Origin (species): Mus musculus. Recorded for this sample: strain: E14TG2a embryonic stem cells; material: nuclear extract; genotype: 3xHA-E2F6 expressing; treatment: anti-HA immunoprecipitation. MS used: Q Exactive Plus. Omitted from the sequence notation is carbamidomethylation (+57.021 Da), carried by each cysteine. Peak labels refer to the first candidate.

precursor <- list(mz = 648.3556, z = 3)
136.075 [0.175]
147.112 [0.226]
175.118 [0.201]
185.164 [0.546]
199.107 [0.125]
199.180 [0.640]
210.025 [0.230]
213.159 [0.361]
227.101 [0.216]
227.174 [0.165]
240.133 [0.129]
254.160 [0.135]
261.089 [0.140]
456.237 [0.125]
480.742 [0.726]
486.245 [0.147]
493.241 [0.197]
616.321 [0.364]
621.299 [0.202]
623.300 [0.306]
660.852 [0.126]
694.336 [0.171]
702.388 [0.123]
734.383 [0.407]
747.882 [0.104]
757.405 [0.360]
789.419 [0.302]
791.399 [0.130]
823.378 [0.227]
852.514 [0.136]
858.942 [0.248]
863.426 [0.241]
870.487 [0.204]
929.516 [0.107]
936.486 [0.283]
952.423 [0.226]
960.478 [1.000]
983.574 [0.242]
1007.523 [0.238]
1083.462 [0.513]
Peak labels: none
Suggested sequence: none found